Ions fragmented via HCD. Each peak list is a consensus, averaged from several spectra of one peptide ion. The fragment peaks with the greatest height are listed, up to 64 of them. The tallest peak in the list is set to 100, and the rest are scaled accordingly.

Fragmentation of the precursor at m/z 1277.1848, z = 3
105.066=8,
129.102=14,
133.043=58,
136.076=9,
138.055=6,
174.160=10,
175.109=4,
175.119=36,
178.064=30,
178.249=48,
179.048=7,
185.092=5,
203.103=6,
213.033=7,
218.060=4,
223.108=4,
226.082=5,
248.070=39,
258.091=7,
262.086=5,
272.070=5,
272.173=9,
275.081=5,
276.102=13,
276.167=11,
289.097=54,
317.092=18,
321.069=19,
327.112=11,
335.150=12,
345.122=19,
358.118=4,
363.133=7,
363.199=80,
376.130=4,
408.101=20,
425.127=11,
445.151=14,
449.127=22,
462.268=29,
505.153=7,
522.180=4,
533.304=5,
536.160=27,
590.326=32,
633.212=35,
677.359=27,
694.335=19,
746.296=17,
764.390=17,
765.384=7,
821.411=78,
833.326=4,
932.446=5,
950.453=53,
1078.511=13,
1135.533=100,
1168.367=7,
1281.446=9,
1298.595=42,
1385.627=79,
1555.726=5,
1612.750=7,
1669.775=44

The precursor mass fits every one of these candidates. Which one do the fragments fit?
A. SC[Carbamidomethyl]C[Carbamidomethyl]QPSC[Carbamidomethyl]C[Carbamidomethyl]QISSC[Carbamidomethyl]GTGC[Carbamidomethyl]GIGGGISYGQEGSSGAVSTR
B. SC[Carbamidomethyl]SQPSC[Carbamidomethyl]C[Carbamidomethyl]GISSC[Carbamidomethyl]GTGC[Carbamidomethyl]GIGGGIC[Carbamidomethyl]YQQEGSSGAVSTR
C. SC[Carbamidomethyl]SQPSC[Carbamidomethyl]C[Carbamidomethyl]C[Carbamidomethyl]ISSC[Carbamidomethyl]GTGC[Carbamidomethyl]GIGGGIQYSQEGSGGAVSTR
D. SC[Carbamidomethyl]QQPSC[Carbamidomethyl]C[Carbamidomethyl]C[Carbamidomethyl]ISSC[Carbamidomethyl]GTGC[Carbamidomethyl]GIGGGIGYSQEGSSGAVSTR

It's A: SC[Carbamidomethyl]C[Carbamidomethyl]QPSC[Carbamidomethyl]C[Carbamidomethyl]QISSC[Carbamidomethyl]GTGC[Carbamidomethyl]GIGGGISYGQEGSSGAVSTR. Totals of matched b and y ions: 23 for A, 12 for B, 9 for C and 19 for D.

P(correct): 99%
Interpreted peaks:
- Imm-C(cam), 133.043
- Imm-Y, 136.076
- y1, 175.119
- internal-PS, 185.092
- internal-C[Carbamidomethyl]G, 218.060
- b2, 248.070
- internal-GC[Carbamidomethyl]G, 275.081
- y2, 276.167
- internal-C[Carbamidomethyl]Q, 289.097
- internal-C[Carbamidomethyl]C[Carbamidomethyl], 321.069
- internal-PSC[Carbamidomethyl]-H2O, 327.112
- internal-PSC[Carbamidomethyl], 345.122
- y3, 363.199
- internal-C[Carbamidomethyl]GTG, 376.130
- b3, 408.101
- internal-C[Carbamidomethyl]C[Carbamidomethyl]Q, 449.127
- y4, 462.268
- internal-PSC[Carbamidomethyl]C[Carbamidomethyl], 505.153
- y5, 533.304
- b4, 536.160
- y6, 590.326
- b5, 633.212
- y7, 677.359
- internal-PSC[Carbamidomethyl]C[Carbamidomethyl]QI, 746.296
- y8, 764.390
- y8+i, 765.384
- y9, 821.411
- y10-H2O, 932.446
- y10, 950.453
- y11, 1078.511
- y12, 1135.533
- b9, 1168.367
- b10, 1281.446
- y13, 1298.595
- y14, 1385.627
- y16, 1555.726
- y17, 1612.750
- y18, 1669.775